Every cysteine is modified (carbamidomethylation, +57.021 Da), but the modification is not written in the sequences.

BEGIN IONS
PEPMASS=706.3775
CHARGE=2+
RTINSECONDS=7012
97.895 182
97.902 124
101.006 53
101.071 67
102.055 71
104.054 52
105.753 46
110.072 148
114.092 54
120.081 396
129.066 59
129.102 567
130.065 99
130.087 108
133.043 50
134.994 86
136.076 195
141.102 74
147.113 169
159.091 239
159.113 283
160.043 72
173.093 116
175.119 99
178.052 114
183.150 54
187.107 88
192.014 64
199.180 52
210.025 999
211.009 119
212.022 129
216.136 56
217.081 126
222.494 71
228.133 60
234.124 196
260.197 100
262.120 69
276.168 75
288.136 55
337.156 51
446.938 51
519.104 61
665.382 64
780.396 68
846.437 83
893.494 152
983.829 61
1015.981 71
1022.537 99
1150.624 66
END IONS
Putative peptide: NFKEIDEYLLK
Confidence: high
Monoisotopic mass: 1410.7395 Da; Share of listed intensity explained: 34%; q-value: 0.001; Measured neutral mass: 1410.740 Da
What each peak is:
102.055: imm E
120.081: imm F
129.102: y1-H2O
130.087: y1-NH3
136.076: imm Y
147.113: y1
234.124: a2
260.197: y2
262.120: b2
665.382: y5
893.494: y7
1022.537: y8
1150.624: y9

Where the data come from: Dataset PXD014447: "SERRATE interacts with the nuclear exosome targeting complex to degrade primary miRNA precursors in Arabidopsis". Organism: Arabidopsis thaliana. The protease used was trypsin. Spectra were acquired on Q Exactive.